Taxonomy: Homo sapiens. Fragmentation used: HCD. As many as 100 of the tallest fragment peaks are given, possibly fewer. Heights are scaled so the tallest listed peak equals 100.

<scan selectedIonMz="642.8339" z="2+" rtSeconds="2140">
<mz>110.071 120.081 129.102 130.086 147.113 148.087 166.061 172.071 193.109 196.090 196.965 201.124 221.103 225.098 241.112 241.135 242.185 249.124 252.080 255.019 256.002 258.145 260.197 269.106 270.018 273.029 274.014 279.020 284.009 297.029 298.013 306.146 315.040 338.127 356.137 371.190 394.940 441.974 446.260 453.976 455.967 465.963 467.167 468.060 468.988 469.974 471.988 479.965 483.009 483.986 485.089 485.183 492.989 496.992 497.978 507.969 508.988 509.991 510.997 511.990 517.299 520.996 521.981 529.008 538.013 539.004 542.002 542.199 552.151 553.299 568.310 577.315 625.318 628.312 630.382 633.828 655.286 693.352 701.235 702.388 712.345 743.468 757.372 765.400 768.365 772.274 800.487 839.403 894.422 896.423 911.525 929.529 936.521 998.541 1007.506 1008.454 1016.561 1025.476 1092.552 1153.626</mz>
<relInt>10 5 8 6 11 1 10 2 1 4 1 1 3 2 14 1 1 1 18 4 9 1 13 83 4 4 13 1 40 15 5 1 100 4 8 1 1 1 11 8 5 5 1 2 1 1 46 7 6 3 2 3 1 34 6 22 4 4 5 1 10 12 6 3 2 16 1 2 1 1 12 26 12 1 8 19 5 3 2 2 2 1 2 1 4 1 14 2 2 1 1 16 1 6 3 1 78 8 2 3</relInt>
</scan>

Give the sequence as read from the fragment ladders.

At charge 2+, a precursor m/z of 642.8339 gives a neutral mass of 1283.653 Da.

With water plus a proton (19.018) as the starting point, the y ladder from the C-terminus reads:
y1 147.113: +128.095 = K
y2 260.197: +113.084 = L/I
y 446.260: +186.063 = possibly W, or A + D, or E + G (order not shown)
y 517.299: +71.039 = A
y 630.382: +113.083 = L/I
y 743.468: +113.086 = L/I
y 800.487: +57.019 = G
y 929.529: +129.042 = E
y 1016.561: +87.032 = S
y 1153.626: +137.065 = H
Remaining mass between the last y ion and MH+: 131.03 = M

b series | from N-terminus | start H+ (1.007):
b2 269.106: +268.099 = possibly H + M (order not shown)
b3 356.137: +87.031 = S
b4 485.183: +129.046 = E
b5 542.199: +57.016 = G
b6 655.286: +113.087 = L/I
b7 768.365: +113.079 = L/I
b8 839.403: +71.038 = A
b9 896.423: +57.020 = G
b10 1025.476: +129.053 = E
Taking water and the last b ion from MH+ leaves 241.17 = possibly K + L/I (order not shown)

This spectrum was matched to MHSEGILAGELK, which has a computed mass of 1283.654 Da. The steps do not tell L from I, so the letters chosen there are not shown by the ladders.

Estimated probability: 0.99
Annotated peaks:
| m/z | ion |
|---|---|
| 110.071 | Imm-H |
| 129.102 | y1-18 |
| 130.086 | y1-17 |
| 147.113 | y1 |
| 225.098 | HS internal |
| 241.112 | a2 |
| 242.185 | y2-18 |
| 260.197 | y2 |
| 269.106 | b2 |
| 338.127 | b3-18 |
| 356.137 | b3 |
| 371.190 | LAGE internal |
| 446.260 | y4 |
| 467.167 | b4-18 |
| 485.183 | b4 |
| 517.299 | y5 |
| 542.199 | b5 |
| 568.310 | y11-18^2 |
| 577.315 | y11^2 |
| 630.382 | y6 |
| 633.828 | precursor-18^2 |
| 655.286 | b6 |
| 743.468 | y7 |
| 768.365 | b7 |
| 800.487 | y8 |
| 839.403 | b8 |
| 896.423 | b9 |
| 911.525 | y9-18 |
| 929.529 | y9 |
| 998.541 | y10-18 |
| 1016.561 | y10 |
| 1025.476 | b10 |
| 1153.626 | y11 |